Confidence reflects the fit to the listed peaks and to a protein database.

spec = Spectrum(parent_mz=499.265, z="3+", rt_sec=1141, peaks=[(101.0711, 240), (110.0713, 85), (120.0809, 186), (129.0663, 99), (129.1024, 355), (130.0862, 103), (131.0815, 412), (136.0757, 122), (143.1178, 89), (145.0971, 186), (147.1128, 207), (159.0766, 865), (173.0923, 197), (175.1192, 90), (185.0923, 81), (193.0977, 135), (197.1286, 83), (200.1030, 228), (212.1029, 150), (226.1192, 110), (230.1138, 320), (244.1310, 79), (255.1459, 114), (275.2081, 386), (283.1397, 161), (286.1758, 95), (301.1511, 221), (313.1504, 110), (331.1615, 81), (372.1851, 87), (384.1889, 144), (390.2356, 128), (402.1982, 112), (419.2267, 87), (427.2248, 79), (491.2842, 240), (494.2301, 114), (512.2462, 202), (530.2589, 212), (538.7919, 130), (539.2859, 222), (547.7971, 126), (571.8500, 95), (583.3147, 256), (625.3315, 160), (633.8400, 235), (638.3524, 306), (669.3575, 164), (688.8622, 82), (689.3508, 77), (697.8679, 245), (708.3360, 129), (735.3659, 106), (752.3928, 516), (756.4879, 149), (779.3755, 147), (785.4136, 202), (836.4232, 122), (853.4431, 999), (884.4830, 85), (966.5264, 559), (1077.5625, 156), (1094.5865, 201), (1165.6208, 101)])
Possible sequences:
- TGATAQITNFTDKK, confident
Molecular formula: C64H106N18O23
Theoretical neutral mass: 1494.7678 Da
Matched intensity: 84%
Cleavages seen: 13 of 13
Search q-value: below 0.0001
Organism: Cellulophaga lytica
Measured neutral mass: 1494.773 Da
Order not fixed by the main ion series: none
Matched peaks:
101.0711,immonium Q
120.0809,immonium F
129.0663,int(GA)
129.1024,y1-H2O+
130.0862,y1-NH3+
131.0815,a2+
145.0971,int(AT-CO)
147.1128,y1+
159.0766,b2+
173.0923,int(AT)
200.1030,int(AQ)
212.1029,b3-H2O+
230.1138,b3+
244.1310,int(DK)
275.2081,y2+
283.1397,int(TAQ-H2O)
301.1511,int(TAQ)
313.1504,b4-H2O+
331.1615,b4+
372.1851,int(ATAQ)
384.1889,b5-H2O+
390.2356,y3+
402.1982,b5+
427.2248,y7++
491.2842,y4+
512.2462,b6-H2O+
530.2589,b6+
538.7919,y9-H2O++
539.2859,y9-NH3++
547.7971,y9++
583.3147,y10++
625.3315,b7-H2O+
633.8400,y11++
638.3524,y5+
669.3575,y12++
688.8622,y13-H2O++
689.3508,y13-NH3++
697.8679,y13++
735.3659,y6-NH3+
752.3928,y6+
836.4232,y7-NH3+
853.4431,y7+
966.5264,y8+
1077.5625,y9-NH3+
1094.5865,y9+
1165.6208,y10+

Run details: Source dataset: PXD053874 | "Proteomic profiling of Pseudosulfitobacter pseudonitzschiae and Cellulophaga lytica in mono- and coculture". Organisms in this study: Cellulophaga lytica and Pseudosulfitobacter pseudonitzschiae. Conditions of this sample: material: cells from agar colonies; medium: RMAR agar (1.2% agar). Digestion was done with trypsin. Instrument and fragmentation method: Orbitrap Exploris 480, HCD.